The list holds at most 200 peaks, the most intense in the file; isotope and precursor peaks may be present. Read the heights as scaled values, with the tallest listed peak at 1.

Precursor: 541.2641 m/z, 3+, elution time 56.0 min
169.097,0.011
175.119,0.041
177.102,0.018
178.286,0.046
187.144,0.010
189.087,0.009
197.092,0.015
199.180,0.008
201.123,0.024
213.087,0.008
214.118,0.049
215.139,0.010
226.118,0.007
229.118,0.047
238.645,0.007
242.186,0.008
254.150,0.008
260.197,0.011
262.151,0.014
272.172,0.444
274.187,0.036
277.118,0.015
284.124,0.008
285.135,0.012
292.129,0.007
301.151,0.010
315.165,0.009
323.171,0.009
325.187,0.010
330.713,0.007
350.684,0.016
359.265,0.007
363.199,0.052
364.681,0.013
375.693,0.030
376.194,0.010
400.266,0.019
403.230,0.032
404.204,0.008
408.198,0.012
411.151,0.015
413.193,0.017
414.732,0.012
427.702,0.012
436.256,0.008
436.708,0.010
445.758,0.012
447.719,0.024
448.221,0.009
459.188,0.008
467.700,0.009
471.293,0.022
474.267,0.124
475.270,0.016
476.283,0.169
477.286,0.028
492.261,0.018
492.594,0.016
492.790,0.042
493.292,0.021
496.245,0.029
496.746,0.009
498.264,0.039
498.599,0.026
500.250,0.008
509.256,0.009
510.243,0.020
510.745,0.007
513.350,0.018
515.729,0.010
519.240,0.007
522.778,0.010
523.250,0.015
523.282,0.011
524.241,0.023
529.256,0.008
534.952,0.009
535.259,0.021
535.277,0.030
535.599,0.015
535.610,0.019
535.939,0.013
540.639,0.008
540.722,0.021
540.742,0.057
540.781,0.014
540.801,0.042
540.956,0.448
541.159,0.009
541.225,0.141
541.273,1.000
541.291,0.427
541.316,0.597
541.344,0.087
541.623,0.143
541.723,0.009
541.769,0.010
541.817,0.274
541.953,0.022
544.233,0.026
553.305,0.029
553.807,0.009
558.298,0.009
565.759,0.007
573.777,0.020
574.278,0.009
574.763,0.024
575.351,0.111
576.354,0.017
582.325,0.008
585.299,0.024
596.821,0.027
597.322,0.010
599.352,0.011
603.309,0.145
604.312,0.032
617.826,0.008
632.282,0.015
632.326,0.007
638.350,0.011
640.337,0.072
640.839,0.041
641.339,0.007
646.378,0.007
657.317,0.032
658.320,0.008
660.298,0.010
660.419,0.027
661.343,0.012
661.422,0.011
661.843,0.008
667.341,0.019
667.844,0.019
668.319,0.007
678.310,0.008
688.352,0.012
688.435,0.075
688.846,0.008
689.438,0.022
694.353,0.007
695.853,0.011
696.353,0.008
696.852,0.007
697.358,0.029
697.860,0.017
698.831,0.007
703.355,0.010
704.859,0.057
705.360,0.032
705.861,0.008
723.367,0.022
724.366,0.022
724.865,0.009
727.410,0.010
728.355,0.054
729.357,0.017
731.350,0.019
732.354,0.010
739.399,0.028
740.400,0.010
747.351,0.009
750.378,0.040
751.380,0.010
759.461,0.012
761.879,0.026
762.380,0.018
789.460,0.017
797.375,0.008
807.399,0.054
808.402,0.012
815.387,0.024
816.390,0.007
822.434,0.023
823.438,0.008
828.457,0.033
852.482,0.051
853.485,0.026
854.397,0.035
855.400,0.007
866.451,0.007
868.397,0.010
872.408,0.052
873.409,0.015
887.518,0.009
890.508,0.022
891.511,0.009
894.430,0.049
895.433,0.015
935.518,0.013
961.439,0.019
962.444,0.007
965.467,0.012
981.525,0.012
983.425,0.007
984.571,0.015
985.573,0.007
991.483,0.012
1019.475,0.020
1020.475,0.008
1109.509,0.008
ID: FHQMLASGFEAEVR, confident
Mods: none
Formula: C72H108N20O21S
Theoretical neutral mass: 1620.7719 Da
Explained intensity: 16%
Taxon: Escherichia coli
Observed mass: 1620.770 Da
Residues whose order the peaks leave open: F1-H2
Ion assignments: 175.119 is y1, 274.187 is y2, 403.230 is y3, 474.267 is y4, 603.309 is y5, 750.378 is y6, 375.693 is y6 2+, 807.399 is y7, 404.204 is y7 2+, 894.430 is y8, 447.719 is y8 2+, 965.467 is y9, 285.135 is b2, 413.193 is b3, 544.233 is b4, 657.317 is b5, 728.355 is b6, 364.681 is b6 2+, 815.387 is b7, 408.198 is b7 2+, 872.408 is b8, 436.708 is b8 2+, 1019.475 is b9, 510.243 is b9 2+, 574.763 is b10 2+, 585.299 is y5-H2O, 797.375 is b7-H2O, 854.397 is b8-H2O, 427.702 is b8-H2O 2+, 565.759 is b10-H2O 2+, 991.483 is a9, 535.259 is prec-H2O 3+, 292.129 is SGF internal, 376.194 is y6 2+ iso1, 448.221 is y8 2+ iso1, 475.270 is y4 iso1, 510.745 is b9 2+ iso1, 604.312 is y5 iso1, 658.320 is b5 iso1, 729.357 is b6 iso1, 751.380 is y6 iso1, 808.402 is y7 iso1, 816.390 is b7 iso1, 855.400 is b8-H2O iso1, 873.409 is b8 iso1, 895.433 is y8 iso1, 1020.475 is b9 iso1

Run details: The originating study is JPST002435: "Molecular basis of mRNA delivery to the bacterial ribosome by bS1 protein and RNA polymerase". Derived from Escherichia coli. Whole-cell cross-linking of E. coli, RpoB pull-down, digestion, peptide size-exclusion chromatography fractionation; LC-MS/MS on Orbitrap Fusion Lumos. Experimental condition: fraction: peptide SEC fraction 11. Enzymatic digestion was performed using trypsin. MS instrument: Orbitrap Fusion Lumos.